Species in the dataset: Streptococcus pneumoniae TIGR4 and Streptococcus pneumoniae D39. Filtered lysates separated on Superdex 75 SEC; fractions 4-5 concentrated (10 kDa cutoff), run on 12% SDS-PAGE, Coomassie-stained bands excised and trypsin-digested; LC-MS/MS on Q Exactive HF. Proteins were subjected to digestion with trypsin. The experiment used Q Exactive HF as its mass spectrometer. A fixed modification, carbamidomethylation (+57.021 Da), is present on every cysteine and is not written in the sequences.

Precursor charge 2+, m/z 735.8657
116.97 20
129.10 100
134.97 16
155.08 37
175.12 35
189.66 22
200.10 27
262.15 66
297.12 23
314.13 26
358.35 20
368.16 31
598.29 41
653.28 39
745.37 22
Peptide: FKPTDTKFEDSR
Conf.: 90%
Close rivals: none close
Calculated monoisotopic mass: 1469.7151 Da
Precursor error: +1.2 ppm
Matched intensity: 34%
From protein: Iron-compound ABC transporter, iron-compound-binding protein (SPD_1652, A0A0H2ZMC3)
Residues: 226-237
Taxon: Streptococcus pneumoniae
Labelled peaks:
116.97 20 ?
129.10 100 ?
134.97 16 ?
155.08 37 ?
175.12 35 y1
189.66 22 ?
200.10 27 ?
262.15 66 y2
297.12 23 ?
314.13 26 ?
358.35 20 ?
368.16 31 ?
598.29 41 y10++
653.28 39 y5
745.37 22 ?